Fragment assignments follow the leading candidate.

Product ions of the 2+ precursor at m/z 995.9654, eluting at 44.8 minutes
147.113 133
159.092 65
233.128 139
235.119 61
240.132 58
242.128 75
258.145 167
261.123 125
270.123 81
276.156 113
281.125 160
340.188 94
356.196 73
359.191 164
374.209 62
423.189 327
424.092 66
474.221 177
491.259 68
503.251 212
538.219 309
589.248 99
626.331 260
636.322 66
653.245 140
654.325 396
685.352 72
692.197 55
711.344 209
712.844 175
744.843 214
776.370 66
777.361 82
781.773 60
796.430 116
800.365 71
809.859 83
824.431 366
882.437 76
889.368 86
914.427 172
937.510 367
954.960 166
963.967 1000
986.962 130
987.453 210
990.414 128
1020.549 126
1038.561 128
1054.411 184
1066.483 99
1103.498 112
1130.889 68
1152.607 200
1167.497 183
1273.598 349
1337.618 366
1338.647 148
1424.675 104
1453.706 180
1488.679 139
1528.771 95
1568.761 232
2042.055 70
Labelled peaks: none made
Best candidate: not identified

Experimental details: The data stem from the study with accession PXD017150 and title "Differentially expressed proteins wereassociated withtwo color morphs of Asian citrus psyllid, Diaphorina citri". The sample was obtained from Diaphorina citri. Whole psyllids cryoground, TCA/acetone precipitation, urea/TEAB resuspension, DTT reduction, MMTS alkylation, trypsin digestion, MCX SPE cleanup; LC-MS/MS on a Q Exactive. Protease for the digest: trypsin. The instrument in this experiment was Q Exactive.